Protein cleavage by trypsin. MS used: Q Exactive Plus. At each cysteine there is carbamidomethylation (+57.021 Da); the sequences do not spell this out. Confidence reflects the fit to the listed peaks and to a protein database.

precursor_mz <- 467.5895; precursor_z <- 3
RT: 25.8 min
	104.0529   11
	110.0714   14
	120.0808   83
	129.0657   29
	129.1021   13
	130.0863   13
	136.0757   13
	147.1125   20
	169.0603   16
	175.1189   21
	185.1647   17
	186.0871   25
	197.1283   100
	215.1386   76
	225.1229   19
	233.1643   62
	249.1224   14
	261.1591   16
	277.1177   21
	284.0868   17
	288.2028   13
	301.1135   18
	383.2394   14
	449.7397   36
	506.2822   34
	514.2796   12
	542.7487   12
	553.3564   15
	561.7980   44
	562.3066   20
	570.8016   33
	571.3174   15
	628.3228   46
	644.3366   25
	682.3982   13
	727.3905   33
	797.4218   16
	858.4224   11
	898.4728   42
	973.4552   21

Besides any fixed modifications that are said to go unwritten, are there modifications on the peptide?
No.

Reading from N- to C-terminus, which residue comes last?
R, arginine.

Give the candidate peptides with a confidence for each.
LFEITDEHKLR
Match confidence: 99%
Close rivals: -

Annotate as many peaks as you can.
110.0714 imm. H, 120.0808 imm. F, 175.1189 y1, 197.1283 int. IT-H2O, 215.1386 int. IT, 233.1643 a2, 249.1224 int. FE-CO, 261.1591 b2, 277.1177 int. FE, 288.2028 y2, 449.7397 y7²⁺, 506.2822 y8²⁺, 553.3564 y4, 561.7980 y9-H2O²⁺, 570.8016 y9²⁺, 644.3366 y10²⁺, 682.3982 y5, 797.4218 y6, 898.4728 y7
Likely co-fragmented peptide: EIGQDMVNMHVK, 3+, precursor 467.56. Ions: 147.1125 y1, 383.2394 y3, 514.2796 y4, 628.3228 y5, 727.3905 y6, 973.4552 y8